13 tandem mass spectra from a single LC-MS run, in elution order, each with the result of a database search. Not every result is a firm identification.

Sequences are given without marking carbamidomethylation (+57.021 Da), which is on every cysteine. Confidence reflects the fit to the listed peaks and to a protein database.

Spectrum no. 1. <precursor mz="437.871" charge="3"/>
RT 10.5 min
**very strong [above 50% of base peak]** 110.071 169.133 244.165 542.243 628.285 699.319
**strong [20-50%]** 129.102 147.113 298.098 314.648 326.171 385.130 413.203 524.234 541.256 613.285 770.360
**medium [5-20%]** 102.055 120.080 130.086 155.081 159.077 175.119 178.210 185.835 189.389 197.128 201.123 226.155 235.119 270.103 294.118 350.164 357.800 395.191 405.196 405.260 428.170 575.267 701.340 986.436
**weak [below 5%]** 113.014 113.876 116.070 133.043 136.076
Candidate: GATGLSNLGNTCF, probability 0.45 or anything else, probability 0.55
Annotation: {"y11 3+": 395.191, "imm(F)": 120.080, "imm(C(cam))": 133.043}

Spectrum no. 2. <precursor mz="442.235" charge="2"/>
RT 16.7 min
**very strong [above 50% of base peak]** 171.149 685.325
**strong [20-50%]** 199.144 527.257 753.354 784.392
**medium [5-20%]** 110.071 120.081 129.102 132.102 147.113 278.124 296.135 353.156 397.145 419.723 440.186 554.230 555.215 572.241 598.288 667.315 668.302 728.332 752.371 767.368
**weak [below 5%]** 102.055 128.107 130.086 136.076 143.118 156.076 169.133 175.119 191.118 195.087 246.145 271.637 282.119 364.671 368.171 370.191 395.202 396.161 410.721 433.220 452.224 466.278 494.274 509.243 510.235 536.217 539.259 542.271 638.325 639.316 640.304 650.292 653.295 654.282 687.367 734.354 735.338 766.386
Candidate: VVSAHGSNL, probability 0.99
Modifications: none; Matched intensity: 71%; Order not fixed by the main ion series: G6-S7
Annotation: {"y1": 132.102, "y2": 246.145, "y5": 527.257, "y6": 598.288, "y7": 685.325, "y8": 784.392, "b2": 199.144, "b5": 494.274, "b7": 638.325, "b8": 752.371, "y5-H2O": 509.243, "y5-NH3": 510.235, "y7-H2O": 667.315, "y7-NH3": 668.302, "y8-H2O": 766.386, "y8-NH3": 767.368, "b8-H2O": 734.354, "b8-NH3": 735.338, "b8-NH3 2+": 368.171, "a2": 171.149, "a5": 466.278, "int. HG": 195.087, "int. SAH-H2O": 278.124, "int. HGS": 282.119, "int. SAH": 296.135, "int. SAHG": 353.156, "int. VSAH": 395.202, "int. HGSN": 396.161, "imm(H)": 110.071}

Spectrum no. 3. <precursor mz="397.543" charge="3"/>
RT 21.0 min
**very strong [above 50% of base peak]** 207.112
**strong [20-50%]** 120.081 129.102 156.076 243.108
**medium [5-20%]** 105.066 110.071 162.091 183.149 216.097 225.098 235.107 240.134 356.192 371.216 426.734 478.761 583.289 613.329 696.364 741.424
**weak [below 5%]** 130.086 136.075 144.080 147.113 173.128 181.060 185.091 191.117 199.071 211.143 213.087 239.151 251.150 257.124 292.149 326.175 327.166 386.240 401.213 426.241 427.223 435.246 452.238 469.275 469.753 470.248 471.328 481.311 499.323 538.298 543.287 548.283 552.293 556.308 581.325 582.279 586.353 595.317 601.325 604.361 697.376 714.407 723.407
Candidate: SFSQKGSLISH, probability 0.99
Modifications: none; Matched intensity: 70%; Order not fixed by the main ion series: none
Annotation: {"y1": 156.076, "y2": 243.108, "y3": 356.192, "y4": 469.275, "y5": 556.308, "y6": 613.329, "y7": 741.424, "y7 2+": 371.216, "y8 2+": 435.246, "y9 2+": 478.761, "y10 2+": 552.293, "b2": 235.107, "y2-H2O": 225.098, "y5-H2O": 538.298, "y6-H2O": 595.317, "y7-H2O": 723.407, "y8-H2O 2+": 426.241, "y8-NH3 2+": 426.734, "y9-H2O 2+": 469.753, "y9-NH3 2+": 470.248, "y10-H2O 2+": 543.287, "a2": 207.112, "int. SQ": 216.097, "int. KGSL": 386.240, "int. SQKG": 401.213, "imm(H)": 110.071, "imm(F)": 120.081}

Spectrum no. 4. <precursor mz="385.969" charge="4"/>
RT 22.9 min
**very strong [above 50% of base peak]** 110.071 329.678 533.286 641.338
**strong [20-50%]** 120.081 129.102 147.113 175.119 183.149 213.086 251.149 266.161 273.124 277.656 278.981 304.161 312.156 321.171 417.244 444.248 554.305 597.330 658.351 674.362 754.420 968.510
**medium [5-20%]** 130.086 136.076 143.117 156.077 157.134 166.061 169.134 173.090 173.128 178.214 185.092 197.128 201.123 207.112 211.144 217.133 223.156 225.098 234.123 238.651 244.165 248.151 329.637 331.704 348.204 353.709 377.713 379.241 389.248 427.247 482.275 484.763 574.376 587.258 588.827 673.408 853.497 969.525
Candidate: PLHKPDVISHLER, probability 0.99
Modifications: none; Matched intensity: 64%; Order not fixed by the main ion series: P1-L2
Annotation: {"y1": 175.119, "y2": 304.161, "y3": 417.244, "y4": 554.305, "y4 2+": 277.656, "y5": 641.338, "y5 2+": 321.171, "y6": 754.420, "y6 2+": 377.713, "y7": 853.497, "y7 2+": 427.247, "y8": 968.510, "y8 2+": 484.763, "y9 2+": 533.286, "y10 2+": 597.330, "y11 3+": 444.248, "b2": 211.144, "b3": 348.204, "b4 2+": 238.651, "y10-NH3 2+": 588.827, "a2": 183.149, "int. IS-CO": 173.128, "int. PD-CO": 185.092, "int. IS": 201.123, "int. PD": 213.086, "int. LH-CO": 223.156, "int. SH": 225.098, "int. LH": 251.149, "int. HK": 266.161, "int. PDV": 312.156, "int. LHK": 379.241, "imm(H)": 110.071, "y8 isotope": 969.525}

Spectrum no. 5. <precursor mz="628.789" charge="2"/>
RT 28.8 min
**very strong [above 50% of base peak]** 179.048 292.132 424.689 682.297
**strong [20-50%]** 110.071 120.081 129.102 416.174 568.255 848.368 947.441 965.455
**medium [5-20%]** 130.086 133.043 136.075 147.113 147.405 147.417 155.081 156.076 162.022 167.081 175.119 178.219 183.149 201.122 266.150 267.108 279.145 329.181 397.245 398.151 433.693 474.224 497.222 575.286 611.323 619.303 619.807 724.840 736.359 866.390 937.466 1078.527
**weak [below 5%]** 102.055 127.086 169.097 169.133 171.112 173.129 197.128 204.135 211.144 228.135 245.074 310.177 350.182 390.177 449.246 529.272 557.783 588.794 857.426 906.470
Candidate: HEMVANPSVLC, probability 0.50 or HEMVANPSVIC, probability 0.50
Annotation for the leading candidate: {"y1": 179.048, "y2": 292.132, "y5": 575.286, "b2": 267.108, "b3": 398.151, "b4": 497.222, "b5": 568.255, "b6": 682.297, "b7 2+": 390.177, "b8": 866.390, "b8 2+": 433.693, "b9": 965.455, "b10": 1078.527, "b8-H2O": 848.368, "b8-H2O 2+": 424.689, "b9-H2O": 947.441, "b9-H2O 2+": 474.224, "a9": 937.466, "int. VA": 171.112, "int. PSVL": 397.245, "imm(E)": 102.055, "imm(H)": 110.071, "imm(C(cam))": 133.043}

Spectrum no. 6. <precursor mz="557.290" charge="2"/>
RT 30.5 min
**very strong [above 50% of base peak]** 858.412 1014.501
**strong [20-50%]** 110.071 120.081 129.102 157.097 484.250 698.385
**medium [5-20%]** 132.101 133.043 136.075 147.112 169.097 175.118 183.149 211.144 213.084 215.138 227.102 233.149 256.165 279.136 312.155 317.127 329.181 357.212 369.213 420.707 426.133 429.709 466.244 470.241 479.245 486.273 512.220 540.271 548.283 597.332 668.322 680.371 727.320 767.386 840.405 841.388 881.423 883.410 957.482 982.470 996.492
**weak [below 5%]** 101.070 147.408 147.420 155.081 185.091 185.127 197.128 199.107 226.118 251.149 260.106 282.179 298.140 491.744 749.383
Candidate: VGVCTLHGGTL, probability 0.99
Modifications: only the fixed ones; Matched intensity: 67%; Order not fixed by the main ion series: none
Annotation: {"y1": 132.101, "y2": 233.149, "y5": 484.250, "y6": 597.332, "y7": 698.385, "y8": 858.412, "y8 2+": 429.709, "y9": 957.482, "y9 2+": 479.245, "y10": 1014.501, "b2": 157.097, "b3": 256.165, "b7": 767.386, "b9": 881.423, "b10": 982.470, "b10 2+": 491.744, "y2-H2O": 215.138, "y4-H2O": 329.181, "y5-H2O": 466.244, "y7-H2O": 680.371, "y8-H2O": 840.405, "y8-H2O 2+": 420.707, "y9-H2O 2+": 470.241, "y10-H2O": 996.492, "b7-H2O": 749.383, "a2": 129.102, "precursor-H2O 2+": 548.283, "int. LH": 251.149, "int. VC": 260.106, "int. GVC": 317.127, "int. CTLH": 512.220, "imm(H)": 110.071, "imm(C(cam))": 133.043}

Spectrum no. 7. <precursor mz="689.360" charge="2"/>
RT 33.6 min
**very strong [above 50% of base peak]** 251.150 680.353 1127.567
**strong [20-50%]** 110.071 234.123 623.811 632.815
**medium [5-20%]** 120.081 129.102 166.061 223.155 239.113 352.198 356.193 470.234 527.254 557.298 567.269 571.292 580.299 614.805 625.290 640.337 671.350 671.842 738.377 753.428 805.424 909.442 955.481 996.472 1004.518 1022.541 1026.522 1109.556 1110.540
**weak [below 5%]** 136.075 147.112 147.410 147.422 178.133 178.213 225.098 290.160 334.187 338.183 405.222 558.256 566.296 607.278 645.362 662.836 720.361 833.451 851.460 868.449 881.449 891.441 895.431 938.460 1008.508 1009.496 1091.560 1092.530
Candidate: LHTASDLLGNHSL, probability 0.99
Modifications: none; Matched intensity: 75%; Order not fixed by the main ion series: none
Annotation: {"y3": 356.193, "y4": 470.234, "y5": 527.254, "y6": 640.337, "y7": 753.428, "y8": 868.449, "y9": 955.481, "y10": 1026.522, "y11": 1127.567, "y12 2+": 632.815, "b2": 251.150, "b3": 352.198, "b6": 625.290, "b7": 738.377, "b8": 851.460, "b11 2+": 580.299, "b12 2+": 623.811, "y3-H2O": 338.183, "y9-NH3": 938.460, "y10-H2O": 1008.508, "y10-NH3": 1009.496, "y11-H2O": 1109.556, "y11-NH3": 1110.540, "b3-H2O": 334.187, "b4-H2O": 405.222, "b6-H2O": 607.278, "b7-H2O": 720.361, "b8-H2O": 833.451, "b10-H2O": 1004.518, "b11-H2O 2+": 571.292, "b12-H2O 2+": 614.805, "a2": 223.155, "precursor-H2O 2+": 680.353, "int. HS": 225.098, "int. HT": 239.113, "imm(H)": 110.071}

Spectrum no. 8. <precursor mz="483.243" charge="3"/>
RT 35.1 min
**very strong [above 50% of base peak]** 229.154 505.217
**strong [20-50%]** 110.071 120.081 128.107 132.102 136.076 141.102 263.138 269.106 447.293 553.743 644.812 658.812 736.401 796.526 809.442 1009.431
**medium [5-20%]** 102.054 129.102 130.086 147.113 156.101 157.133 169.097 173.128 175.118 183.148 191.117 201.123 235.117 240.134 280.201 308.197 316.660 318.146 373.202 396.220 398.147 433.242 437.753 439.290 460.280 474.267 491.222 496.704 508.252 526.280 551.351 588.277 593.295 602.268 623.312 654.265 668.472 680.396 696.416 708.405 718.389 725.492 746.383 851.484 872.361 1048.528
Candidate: MHEQQFAHPPLL, probability 0.99
Modifications: none; Matched intensity: 34%; Order not fixed by the main ion series: M1-H2, F6-A7
Annotation: {"y1": 132.102, "y4": 439.290, "b2": 269.106, "b3": 398.147, "b5": 654.265, "b7": 872.361, "b8": 1009.431, "b8 2+": 505.217, "b9 2+": 553.743, "b10 2+": 602.268, "b11 2+": 658.812, "b8-NH3 2+": 496.704, "int. PPL": 308.197, "imm(E)": 102.054, "imm(H)": 110.071, "imm(F)": 120.081}

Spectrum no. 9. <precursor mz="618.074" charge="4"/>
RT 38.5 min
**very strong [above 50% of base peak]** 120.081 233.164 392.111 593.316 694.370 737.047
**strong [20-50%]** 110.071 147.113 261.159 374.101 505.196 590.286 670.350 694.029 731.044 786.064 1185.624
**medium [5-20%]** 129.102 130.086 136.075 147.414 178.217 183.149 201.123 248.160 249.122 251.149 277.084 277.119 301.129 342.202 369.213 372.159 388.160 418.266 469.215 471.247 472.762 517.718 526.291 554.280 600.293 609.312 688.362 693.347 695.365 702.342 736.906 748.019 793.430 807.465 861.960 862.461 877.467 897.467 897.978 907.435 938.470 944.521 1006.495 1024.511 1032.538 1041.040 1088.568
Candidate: IFEASQAHLSTVPGSHIFEGITK, probability 0.99
Modifications: none; Matched intensity: 52%; Order not fixed by the main ion series: S5-Q6, L9-P13, G14-S15, F18-E19, G20-I21
Annotation: {"y1": 147.113, "y2": 248.160, "y4": 418.266, "y6": 694.370, "y7": 807.465, "y8": 944.521, "y8 2+": 472.762, "y10": 1088.568, "y15 2+": 793.430, "y16 2+": 861.960, "y17 2+": 897.467, "y19 3+": 670.350, "y20 3+": 694.029, "y21 3+": 737.047, "y22 3+": 786.064, "b2": 261.159, "y1-H2O": 129.102, "y1-NH3": 130.086, "y4-NH3 2+": 201.123, "a2": 233.164, "int. FE-CO": 249.122, "int. HL": 251.149, "int. FE": 277.119, "imm(H)": 110.071, "imm(F)": 120.081, "y6 isotope": 695.365, "y16 2+ isotope": 862.461, "y17 2+ isotope": 897.978}

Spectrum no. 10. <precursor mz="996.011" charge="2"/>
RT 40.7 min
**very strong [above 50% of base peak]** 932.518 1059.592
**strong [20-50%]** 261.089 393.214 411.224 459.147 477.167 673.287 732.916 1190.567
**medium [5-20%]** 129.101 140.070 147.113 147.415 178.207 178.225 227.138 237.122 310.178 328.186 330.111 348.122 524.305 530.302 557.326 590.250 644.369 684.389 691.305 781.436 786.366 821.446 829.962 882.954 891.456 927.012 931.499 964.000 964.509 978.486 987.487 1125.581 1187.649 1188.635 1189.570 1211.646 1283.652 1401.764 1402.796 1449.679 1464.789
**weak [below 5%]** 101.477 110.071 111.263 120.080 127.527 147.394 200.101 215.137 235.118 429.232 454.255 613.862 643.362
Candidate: EMSEITLQPPAAVSFSRK, probability 0.90
Modifications: none; Matched intensity: 41%; Order not fixed by the main ion series: P9-R17
Annotation: {"y1": 147.113, "y10": 1059.592, "y10 2+": 530.302, "y11": 1187.649, "y13": 1401.764, "y17 2+": 931.499, "b2": 261.089, "b3": 348.122, "b4": 477.167, "b5": 590.250, "b6": 691.305, "y1-H2O": 129.101, "b3-H2O": 330.111, "b4-H2O": 459.147, "b6-H2O": 673.287, "b7-H2O": 786.366, "precursor-NH3 2+": 987.487, "imm(F)": 120.080, "y11 isotope": 1188.635}

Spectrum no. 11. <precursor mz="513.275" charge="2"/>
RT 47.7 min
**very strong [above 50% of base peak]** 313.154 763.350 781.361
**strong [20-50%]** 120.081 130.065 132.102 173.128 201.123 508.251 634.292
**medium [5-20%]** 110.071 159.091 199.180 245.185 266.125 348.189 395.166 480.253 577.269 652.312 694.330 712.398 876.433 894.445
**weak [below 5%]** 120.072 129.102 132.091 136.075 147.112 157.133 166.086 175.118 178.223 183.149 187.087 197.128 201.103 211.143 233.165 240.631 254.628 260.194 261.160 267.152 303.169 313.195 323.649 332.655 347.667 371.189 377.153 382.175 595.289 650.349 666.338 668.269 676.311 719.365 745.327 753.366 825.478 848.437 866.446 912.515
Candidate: HQEIWSIL, probability 0.99
Modifications: none; Matched intensity: 58%; Order not fixed by the main ion series: H1-Q2
Annotation: {"y1": 132.102, "y2": 245.185, "b2": 266.125, "b3": 395.166, "b4": 508.251, "b4 2+": 254.628, "b5": 694.330, "b5 2+": 347.667, "b6": 781.361, "b7": 894.445, "b3-H2O": 377.153, "b6-H2O": 763.350, "b6-H2O 2+": 382.175, "b7-H2O": 876.433, "a4": 480.253, "a5": 666.338, "a6": 753.366, "a7": 866.446, "int. SI-CO": 173.128, "int. SI": 201.123, "int. QEI": 371.189, "imm(H)": 110.071, "imm(W)": 159.091}

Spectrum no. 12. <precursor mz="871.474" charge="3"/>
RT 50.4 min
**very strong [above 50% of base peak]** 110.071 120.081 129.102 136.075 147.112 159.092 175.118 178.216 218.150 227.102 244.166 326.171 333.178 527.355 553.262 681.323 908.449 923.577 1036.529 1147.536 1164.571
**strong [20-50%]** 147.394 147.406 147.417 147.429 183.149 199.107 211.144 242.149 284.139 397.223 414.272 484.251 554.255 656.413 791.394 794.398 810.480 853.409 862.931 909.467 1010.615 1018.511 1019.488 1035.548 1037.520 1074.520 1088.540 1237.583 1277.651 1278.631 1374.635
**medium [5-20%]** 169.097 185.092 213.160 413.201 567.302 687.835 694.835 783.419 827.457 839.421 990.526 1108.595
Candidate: SVKVLPWLSPEVLQQNLQGYDAK, probability 0.99
Modifications: none; Matched intensity: 61%; Order not fixed by the main ion series: S1-V4, P6-W7, P10-V12, G19-Y20
Annotation: {"y1": 147.112, "y2": 218.150, "y3": 333.178, "y5": 553.262, "y6": 681.323, "y7": 794.398, "y8": 908.449, "y10": 1164.571, "y11": 1277.651, "b4": 414.272, "b5": 527.355, "b7": 810.480, "b8": 923.577, "b9": 1010.615, "y1-H2O": 129.102, "y9-H2O": 1018.511, "y9-NH3": 1019.488, "y10-NH3": 1147.536, "b2-H2O": 169.097, "int. LP-CO": 183.149, "int. SP": 185.092, "int. PE-CO": 199.107, "int. LP": 211.144, "int. VL": 213.160, "int. PE": 227.102, "int. LQ": 242.149, "int. PW": 284.139, "int. PEV": 326.171, "int. LPW": 397.223, "int. SPEV": 413.201, "int. PWLS": 484.251, "imm(Y)": 136.075, "imm(W)": 159.092, "y8 isotope": 909.467}

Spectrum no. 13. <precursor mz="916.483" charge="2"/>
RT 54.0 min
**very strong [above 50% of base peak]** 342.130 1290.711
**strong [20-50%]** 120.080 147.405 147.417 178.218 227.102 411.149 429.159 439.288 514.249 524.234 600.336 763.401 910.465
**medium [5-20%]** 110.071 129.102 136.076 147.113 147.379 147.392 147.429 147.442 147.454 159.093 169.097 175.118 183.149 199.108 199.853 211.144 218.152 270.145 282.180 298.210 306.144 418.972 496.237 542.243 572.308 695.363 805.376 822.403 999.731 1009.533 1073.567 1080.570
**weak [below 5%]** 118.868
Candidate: PEDSLPLAVFYGPLDAK, probability 0.90
Modifications: none; Matched intensity: 67%; Order not fixed by the main ion series: P1-E2, P6-L7, G12-D15
Annotation: {"y1": 147.113, "y2": 218.152, "y6": 600.336, "y7": 763.401, "y8": 910.465, "y9": 1009.533, "y10": 1080.570, "y12": 1290.711, "b2": 227.102, "b3": 342.130, "b4": 429.159, "b5": 542.243, "y1-H2O": 129.102, "b4-H2O": 411.149, "b5-H2O": 524.234, "a2": 199.108, "a5": 514.249, "int. LP-CO": 183.149, "int. LP": 211.144, "int. PLA": 282.180, "imm(F)": 120.080, "imm(Y)": 136.076}

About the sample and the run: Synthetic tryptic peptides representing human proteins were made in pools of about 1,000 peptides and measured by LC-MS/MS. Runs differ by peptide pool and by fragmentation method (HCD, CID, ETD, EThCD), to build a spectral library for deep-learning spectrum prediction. Recorded for this sample: run type: standard; material: synthetic tryptic peptide pool. Data were collected with HCD fragmentation on Orbitrap Fusion ETD. Source: synthetic peptides.